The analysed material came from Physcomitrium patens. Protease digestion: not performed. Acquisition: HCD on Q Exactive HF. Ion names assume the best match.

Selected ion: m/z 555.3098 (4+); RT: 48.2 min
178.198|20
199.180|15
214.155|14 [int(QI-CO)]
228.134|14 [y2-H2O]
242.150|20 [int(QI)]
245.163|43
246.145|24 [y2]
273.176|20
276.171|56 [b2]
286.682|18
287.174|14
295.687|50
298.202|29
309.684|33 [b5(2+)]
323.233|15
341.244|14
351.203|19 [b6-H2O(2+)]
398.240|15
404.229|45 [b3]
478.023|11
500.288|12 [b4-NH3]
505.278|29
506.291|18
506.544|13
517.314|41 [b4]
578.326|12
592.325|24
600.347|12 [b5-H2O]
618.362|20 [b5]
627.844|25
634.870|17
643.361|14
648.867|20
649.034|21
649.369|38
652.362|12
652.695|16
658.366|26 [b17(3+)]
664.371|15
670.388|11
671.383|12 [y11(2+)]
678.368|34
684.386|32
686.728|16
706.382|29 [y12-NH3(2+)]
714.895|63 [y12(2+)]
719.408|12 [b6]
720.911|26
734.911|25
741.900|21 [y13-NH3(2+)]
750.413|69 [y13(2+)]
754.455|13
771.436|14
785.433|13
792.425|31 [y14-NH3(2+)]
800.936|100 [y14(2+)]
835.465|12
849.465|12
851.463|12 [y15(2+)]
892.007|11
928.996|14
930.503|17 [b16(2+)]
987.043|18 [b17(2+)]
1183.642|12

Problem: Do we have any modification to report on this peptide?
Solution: The answer is no.

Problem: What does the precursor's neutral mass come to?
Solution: 2217.210 Da; that is (m/z − 1.00728) times 4.

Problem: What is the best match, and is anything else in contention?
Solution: FKQITTASDNLRKEVQLIN - very high